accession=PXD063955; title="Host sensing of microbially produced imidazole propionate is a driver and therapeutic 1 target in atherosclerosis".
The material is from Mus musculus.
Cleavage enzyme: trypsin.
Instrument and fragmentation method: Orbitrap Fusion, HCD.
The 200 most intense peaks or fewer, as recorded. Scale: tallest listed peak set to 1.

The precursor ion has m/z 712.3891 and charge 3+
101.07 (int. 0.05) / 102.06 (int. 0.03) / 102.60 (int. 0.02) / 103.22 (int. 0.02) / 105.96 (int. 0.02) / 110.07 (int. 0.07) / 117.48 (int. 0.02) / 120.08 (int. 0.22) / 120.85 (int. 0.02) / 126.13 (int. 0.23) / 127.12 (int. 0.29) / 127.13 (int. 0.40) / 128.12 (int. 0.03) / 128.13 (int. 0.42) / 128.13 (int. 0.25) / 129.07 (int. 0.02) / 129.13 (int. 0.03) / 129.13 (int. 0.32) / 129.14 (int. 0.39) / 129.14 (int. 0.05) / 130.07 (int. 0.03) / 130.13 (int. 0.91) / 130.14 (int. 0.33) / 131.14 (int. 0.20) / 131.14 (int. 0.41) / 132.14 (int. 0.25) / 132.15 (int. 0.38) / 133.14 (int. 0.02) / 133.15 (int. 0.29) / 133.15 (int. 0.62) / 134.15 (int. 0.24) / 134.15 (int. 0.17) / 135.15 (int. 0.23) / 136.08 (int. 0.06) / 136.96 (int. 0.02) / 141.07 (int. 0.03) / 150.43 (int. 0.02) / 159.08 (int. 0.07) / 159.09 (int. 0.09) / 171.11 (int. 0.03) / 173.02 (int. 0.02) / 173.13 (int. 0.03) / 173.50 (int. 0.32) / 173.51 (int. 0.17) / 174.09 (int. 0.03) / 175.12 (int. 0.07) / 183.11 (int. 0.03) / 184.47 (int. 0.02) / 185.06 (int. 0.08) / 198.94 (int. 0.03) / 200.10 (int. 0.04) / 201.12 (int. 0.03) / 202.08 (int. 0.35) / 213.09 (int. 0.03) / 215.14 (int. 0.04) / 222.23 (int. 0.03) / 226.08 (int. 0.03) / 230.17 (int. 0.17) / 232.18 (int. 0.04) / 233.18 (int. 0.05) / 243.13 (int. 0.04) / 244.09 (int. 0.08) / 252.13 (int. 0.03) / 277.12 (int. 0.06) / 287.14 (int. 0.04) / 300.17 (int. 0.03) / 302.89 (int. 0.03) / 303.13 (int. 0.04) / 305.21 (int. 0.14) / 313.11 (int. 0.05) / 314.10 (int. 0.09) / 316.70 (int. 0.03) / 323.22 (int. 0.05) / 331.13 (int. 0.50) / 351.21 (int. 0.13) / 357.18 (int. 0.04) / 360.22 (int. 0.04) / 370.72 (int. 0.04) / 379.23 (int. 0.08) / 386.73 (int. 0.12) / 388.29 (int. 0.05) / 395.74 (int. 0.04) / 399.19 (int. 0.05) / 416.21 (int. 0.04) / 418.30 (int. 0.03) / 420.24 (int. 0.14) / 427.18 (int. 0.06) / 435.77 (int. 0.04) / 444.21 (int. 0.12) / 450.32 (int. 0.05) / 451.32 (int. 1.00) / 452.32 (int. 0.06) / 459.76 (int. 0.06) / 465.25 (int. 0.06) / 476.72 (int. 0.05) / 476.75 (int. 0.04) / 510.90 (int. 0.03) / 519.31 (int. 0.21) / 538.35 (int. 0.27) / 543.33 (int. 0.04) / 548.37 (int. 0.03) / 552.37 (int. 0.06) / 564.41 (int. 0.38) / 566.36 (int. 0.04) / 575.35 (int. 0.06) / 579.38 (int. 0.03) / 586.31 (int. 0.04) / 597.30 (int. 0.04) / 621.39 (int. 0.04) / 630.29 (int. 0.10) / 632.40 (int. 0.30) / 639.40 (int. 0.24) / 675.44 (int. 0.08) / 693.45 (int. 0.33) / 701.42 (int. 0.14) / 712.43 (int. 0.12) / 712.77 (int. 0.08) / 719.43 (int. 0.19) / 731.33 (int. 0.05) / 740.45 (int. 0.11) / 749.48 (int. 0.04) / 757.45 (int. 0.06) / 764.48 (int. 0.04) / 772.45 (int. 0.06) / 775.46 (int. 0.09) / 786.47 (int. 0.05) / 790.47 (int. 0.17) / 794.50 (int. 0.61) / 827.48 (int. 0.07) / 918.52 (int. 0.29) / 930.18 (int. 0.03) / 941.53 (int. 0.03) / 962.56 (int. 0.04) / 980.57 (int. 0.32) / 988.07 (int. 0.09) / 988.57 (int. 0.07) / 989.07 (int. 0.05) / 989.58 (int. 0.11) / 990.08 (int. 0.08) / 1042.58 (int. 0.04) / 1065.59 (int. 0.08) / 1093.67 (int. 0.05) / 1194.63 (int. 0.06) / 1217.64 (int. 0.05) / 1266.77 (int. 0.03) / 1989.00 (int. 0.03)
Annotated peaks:
* 101.07 = immonium Q
* 102.06 = immonium E
* 120.08 = immonium F
* 126.13 = reporter ion
* 127.12 = reporter ion
* 127.13 = reporter ion
* 128.12 = reporter ion
* 128.13 = reporter ion
* 128.13 = reporter ion
* 129.13 = reporter ion
* 129.13 = reporter ion
* 129.14 = reporter ion
* 129.14 = reporter ion
* 130.13 = reporter ion
* 130.14 = reporter ion
* 131.14 = reporter ion
* 131.14 = reporter ion
* 132.14 = reporter ion
* 132.15 = reporter ion
* 133.14 = reporter ion
* 133.15 = reporter ion
* 133.15 = reporter ion
* 134.15 = reporter ion
* 134.15 = reporter ion
* 135.15 = reporter ion
* 287.14 = int(SAQ)
* 303.13 = int(NST)
* 305.21 = tag ion
* 313.11 = int(ENS-H2O)
* 331.13 = int(ENS)
* 420.24 = b1
* 451.32 = y1
* 452.32 = y1 13C
* 519.31 = b2
* 538.35 = y2
* 621.39 = y3-H2O
* 632.40 = b3
* 639.40 = y3
* 701.42 = b4-H2O
* 719.43 = b4
* 740.45 = y4
* 772.45 = b5-H2O
* 790.47 = b5
* 827.48 = y5
* 918.52 = b6
* 941.53 = y6
* 1065.59 = b7
* 1194.63 = b8
* 1217.64 = y8
First choice: [+304.2071]-DVISAQFENSTTSK[+304.2071] (99%)
Mods: a TMTpro tag on the N-terminus and a TMTpro tag on K14; Molecular formula: C80[13C]14H153N19[15N]4O32; Mass error: +2.4 ppm; Intensity explained: 61%; Bond coverage: 13 of 13; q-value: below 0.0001; Protein match: Zinc finger MYM-type protein 4 (Zmym4, A2A791); Protein positions: 401-414; Stretches of unproven order: none